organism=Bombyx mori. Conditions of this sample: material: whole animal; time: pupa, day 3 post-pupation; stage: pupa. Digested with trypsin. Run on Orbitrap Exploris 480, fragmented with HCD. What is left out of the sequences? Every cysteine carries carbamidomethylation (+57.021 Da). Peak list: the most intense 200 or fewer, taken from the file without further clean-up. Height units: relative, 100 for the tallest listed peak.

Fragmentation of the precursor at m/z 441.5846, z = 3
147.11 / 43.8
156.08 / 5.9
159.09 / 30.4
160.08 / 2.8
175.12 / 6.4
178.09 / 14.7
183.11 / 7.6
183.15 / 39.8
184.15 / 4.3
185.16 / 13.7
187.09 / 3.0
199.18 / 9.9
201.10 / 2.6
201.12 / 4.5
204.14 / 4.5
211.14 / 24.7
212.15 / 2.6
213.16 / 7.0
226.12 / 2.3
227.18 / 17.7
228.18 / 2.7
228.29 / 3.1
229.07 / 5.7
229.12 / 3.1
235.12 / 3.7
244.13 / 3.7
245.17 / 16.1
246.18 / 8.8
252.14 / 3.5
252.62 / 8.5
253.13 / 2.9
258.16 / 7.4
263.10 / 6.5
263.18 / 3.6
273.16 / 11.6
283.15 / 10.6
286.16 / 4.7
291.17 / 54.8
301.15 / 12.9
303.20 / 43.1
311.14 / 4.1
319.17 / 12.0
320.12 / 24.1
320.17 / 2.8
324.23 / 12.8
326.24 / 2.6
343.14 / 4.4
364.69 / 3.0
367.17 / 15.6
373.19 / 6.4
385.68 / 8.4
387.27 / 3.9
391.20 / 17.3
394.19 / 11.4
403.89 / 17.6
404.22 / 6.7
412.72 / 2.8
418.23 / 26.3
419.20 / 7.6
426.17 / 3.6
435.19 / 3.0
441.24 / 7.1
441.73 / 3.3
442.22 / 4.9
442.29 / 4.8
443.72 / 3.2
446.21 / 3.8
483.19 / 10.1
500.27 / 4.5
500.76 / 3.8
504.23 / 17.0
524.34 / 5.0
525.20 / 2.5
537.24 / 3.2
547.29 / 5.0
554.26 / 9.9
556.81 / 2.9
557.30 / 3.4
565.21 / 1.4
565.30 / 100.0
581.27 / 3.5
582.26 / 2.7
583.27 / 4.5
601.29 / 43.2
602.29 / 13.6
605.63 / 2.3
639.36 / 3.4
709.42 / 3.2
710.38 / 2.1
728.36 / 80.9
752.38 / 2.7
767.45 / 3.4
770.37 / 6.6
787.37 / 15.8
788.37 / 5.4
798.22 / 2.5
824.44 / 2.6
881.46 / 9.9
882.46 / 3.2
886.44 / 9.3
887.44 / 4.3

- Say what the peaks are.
  - 601.29: y6
- 183.15: a2
- 159.09: Imm-W
- 211.14: b2
- 403.89: y11^3
- 504.23: y5
- 787.37: y7
- 367.17: y4
- 602.29: y6 iso1
- 301.15: y6^2
- 324.23: b3
- 394.19: y7^2
- 886.44: y8
- 252.62: y5^2
- 156.08: y1
- 788.37: y7 iso1
- 500.27: y9^2
- 184.15: a2 iso1
- 443.72: y8^2
- 556.81: y10^2
- 253.13: y2
- 326.24: int LLV
- 212.15: b2 iso1

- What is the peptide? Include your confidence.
  LPLLVWPHGGPH
Probability correct: 0.99